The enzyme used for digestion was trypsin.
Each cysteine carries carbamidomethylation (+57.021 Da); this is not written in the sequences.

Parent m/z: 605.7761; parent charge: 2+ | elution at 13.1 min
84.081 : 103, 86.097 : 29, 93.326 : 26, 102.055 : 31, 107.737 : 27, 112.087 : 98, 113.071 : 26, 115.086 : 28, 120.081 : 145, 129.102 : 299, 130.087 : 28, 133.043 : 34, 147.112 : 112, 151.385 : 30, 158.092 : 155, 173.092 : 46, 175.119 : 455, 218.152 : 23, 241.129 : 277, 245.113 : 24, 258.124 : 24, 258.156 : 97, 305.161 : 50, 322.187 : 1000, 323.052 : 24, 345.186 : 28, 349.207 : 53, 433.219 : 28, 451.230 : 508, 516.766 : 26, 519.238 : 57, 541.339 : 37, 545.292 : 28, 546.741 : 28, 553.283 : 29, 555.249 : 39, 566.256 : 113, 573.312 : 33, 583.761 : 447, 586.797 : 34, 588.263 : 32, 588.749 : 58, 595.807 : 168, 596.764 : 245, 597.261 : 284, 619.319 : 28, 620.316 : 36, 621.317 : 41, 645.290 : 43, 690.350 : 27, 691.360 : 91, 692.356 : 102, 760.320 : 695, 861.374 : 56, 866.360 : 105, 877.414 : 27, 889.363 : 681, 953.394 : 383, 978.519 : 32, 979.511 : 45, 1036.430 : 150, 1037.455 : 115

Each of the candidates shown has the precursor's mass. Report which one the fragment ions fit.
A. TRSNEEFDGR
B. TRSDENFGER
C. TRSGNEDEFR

C, TRSGNEDEFR. b and y ions matched in the spectrum: 8 for A, 7 for B and 13 for C.

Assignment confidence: secure
Peak labels: 322.187 y2 | 760.320 b7 | 889.363 b8 | 451.230 y3 | 175.119 y1 | 953.394 y8 | 597.261 prec-NH3++ | 241.129 b2-NH3 | 596.764 prec-H2O++ | 158.092 y1-NH3 | 1036.430 b9 | 120.081 immonium F | 566.256 y4 | 866.360 y7 | 112.087 immonium R-NH3 | 258.156 b2 | 305.161 y2-NH3 | 645.290 b6 | 555.249 y9++ | 102.055 immonium E | 546.741 y9-NH3++ | 345.186 b3 | 433.219 y3-H2O